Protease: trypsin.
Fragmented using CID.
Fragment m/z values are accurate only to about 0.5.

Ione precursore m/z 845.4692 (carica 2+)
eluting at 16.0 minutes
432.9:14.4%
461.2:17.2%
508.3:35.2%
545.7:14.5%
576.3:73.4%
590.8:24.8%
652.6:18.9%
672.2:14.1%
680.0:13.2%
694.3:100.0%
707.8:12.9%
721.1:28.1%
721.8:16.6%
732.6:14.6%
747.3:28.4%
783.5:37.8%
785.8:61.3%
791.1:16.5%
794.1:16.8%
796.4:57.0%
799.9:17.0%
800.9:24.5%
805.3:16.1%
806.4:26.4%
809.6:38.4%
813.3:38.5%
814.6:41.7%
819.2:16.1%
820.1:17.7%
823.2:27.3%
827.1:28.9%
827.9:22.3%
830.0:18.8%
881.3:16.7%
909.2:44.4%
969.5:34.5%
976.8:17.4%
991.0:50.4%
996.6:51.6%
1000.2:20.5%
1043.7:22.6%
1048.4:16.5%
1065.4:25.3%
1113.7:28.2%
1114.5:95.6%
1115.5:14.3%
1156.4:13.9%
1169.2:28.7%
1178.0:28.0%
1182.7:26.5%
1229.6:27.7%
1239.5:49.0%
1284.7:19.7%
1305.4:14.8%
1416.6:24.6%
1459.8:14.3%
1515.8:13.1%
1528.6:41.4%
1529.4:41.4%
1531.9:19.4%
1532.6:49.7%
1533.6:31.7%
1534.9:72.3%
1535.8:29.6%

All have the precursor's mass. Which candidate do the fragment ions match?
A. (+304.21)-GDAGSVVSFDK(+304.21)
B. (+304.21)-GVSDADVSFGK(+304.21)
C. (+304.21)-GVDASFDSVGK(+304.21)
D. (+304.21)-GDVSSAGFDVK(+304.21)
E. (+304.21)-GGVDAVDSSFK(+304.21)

Option C, (+304.21)-GVDASFDSVGK(+304.21). How many b and y ions does each candidate match? 3 for A, 5 for B, 12 for C, 3 for D and 1 for E.

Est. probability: 0.99
Fragment assignments:
ion	m/z
y4	694.3
y8	1114.5
b3	576.3
b7	996.6
b10	1239.5
y5	809.6
y2	508.3
y9	1229.6
b9	1182.7
b8-H2O	1065.4
y7	1043.7
b2	461.2
b6	881.3
y8 isotope	1115.5